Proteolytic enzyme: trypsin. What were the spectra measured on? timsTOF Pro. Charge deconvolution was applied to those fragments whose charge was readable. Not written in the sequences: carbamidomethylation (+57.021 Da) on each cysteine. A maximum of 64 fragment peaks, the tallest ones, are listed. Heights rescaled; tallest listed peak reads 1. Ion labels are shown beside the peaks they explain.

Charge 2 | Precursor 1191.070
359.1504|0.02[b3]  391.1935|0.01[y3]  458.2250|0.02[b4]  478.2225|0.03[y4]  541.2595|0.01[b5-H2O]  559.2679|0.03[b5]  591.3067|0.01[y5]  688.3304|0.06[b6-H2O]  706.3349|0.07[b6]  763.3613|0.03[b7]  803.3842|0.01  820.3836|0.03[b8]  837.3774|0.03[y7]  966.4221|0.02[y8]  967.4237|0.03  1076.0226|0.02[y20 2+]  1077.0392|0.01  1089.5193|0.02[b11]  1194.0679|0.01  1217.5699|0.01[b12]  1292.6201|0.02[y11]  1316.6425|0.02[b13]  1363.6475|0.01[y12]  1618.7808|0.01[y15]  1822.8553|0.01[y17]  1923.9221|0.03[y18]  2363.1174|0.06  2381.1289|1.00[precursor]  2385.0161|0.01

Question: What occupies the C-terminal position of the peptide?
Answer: Arginine, i.e. R.

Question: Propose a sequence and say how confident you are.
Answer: TEQVTFGGPTAQVVEMDLSDTR (very strong)

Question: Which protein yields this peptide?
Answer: Isoform 2 of Synemin (Synm, Q70IV5-2), residues 1137 to 1158; number of other genes with the same peptide: 1.